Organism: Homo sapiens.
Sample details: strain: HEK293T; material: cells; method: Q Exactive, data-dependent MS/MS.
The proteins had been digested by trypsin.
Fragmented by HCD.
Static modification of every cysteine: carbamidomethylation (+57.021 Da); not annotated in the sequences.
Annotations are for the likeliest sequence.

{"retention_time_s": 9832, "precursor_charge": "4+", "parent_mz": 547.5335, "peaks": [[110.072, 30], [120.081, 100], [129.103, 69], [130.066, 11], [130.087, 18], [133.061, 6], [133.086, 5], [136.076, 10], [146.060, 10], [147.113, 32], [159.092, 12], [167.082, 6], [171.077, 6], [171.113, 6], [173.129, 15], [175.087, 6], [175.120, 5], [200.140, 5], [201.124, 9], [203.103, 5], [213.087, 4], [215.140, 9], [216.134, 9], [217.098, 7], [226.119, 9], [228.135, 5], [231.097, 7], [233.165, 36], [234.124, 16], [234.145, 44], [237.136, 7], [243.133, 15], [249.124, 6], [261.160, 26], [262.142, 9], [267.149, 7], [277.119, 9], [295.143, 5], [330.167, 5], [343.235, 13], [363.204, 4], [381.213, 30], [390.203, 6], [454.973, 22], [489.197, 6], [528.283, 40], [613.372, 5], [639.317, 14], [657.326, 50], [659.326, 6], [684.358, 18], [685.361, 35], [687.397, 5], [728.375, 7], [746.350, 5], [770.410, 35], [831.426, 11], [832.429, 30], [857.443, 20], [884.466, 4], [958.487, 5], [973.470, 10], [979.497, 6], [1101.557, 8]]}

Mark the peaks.
147.113: y1 +K; 234.145: y2 +S; 381.213: y3 +F; 528.283: y4 +F; 657.326: y5 +E; 770.410: y6 +L; 857.443: y7 +S; 958.487: y8 +T; 129.103: y1-H2O; 130.087: y1-NH3; 216.134: y2-H2O; 363.204: y3-H2O; 639.317: y5-H2O; 226.119: b2-NH3; 173.129: internal SL-CO; 200.140: internal NI-CO; 201.124: internal SL; 215.140: internal IT; 228.135: internal NI; 243.133: internal LE; 249.124: internal FE-CO; 267.149: internal FF-CO; 277.119: internal FE; 295.143: internal FF; 330.167: internal SLE; 390.203: internal LEF; 489.197: internal PFED; 120.081: Imm-F

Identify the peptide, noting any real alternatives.
KNITRPFEDQTSLEFFSK
Confidence: near certain, 99%

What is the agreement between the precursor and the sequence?
Error in ppm: +1.9 (calculated m/z 547.5325).

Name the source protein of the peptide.
Ribosome production factor 2 homolog (RPF2, Q9H7B2), residues 66 to 83.

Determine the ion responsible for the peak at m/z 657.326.
The annotation at m/z 657.326 is y5, which stands for the last 5 residues (EFFSK), charge 1+.